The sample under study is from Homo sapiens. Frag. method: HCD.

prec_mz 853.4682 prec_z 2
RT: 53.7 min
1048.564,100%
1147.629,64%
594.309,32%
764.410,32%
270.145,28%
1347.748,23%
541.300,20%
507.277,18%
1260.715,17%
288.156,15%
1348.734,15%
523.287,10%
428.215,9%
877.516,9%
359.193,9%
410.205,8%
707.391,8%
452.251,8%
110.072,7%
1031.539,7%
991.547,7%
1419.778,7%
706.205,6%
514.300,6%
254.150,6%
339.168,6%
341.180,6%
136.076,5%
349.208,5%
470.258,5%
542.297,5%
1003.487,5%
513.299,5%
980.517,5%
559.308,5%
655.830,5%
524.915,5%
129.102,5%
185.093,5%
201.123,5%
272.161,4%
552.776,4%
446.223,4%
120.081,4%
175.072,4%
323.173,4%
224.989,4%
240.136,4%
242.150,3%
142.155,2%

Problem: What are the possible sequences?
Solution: SSLASLVGNLGISGTTTK
Est. probability: 0.99
Other candidates: -

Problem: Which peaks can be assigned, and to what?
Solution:
129.102,y1-H2O
175.072,b2
201.123,internal SL
254.150,internal SLA-H2O
270.145,b3-H2O
272.161,internal SLA
288.156,b3
341.180,b4-H2O
349.208,y3
359.193,b4
428.215,b5-H2O
446.223,b5
507.277,y5
541.300,b6-H2O
559.308,b6
594.309,y6
707.391,y7
764.410,y8
991.547,y10
1031.539,y11-NH3
1048.564,y11
1147.629,y12
1260.715,y13
1347.748,y14

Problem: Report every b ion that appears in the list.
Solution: b2, b3, b4, b5 and b6.

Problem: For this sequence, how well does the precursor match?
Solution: The error is -2.3 ppm relative to the theoretical m/z of 853.4702.